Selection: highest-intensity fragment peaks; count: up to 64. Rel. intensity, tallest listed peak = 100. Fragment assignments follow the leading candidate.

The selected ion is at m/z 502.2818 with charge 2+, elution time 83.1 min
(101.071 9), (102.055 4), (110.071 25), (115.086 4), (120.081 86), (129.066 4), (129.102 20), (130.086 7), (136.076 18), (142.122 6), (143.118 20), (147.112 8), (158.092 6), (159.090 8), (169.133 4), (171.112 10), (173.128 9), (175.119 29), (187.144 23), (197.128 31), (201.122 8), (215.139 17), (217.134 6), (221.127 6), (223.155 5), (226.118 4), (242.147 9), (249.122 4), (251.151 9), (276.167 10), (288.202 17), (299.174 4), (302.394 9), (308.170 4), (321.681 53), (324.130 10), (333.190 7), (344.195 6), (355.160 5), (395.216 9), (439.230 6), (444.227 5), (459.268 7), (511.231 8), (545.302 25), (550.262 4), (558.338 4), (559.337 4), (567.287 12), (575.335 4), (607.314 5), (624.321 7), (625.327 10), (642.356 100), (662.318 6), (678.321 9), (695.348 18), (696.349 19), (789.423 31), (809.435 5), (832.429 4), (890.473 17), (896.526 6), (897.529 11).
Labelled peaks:
* 175.12 = y1 +R
* 288.20 = y2 +L
* 545.30 = y5 +GAE
* 642.36 = y6 +P
* 321.68 = y6^2
* 789.42 = y7 +F
* 395.22 = y7^2
* 890.47 = y8 +T
* 215.14 = b2 +IT
* 158.09 = y1-NH3
* 625.33 = y6-NH3
* 197.13 = b2-H2O
* 344.20 = b3-H2O
* 187.14 = a2
* 101.07 = int. GA-CO
* 129.07 = int. GA
* 221.13 = int. TF-CO
* 226.12 = int. PGA
* 249.12 = int. TF
* 355.16 = int. PGAE
* 102.06 = imm E
* 120.08 = imm F
Assignment: ITFPGAELR - almost certain, 99%
Modifications: none
Monoisotopic mass: 1002.5498 Da
Intensity explained: 58%
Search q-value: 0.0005
Protein: ATP-binding cassette sub-family A member 7 (Abca7, Q91V24)
Protein positions: 2054-2062
Organism: Mus musculus
Measured neutral mass: 1002.549 Da
Residues the ladder does not order: G5-E7
Likely also present: AVADHIPQLVQGVR, 3+, precursor 501.62. Ions: b2 171.11, b3 242.15, y4 459.27, y5 558.34, b6 607.31, b8 832.43, y8 896.53

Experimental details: Organisms in this study: Mus musculus and Rattus norvegicus. The protease used was trypsin. Dissociation method: HCD.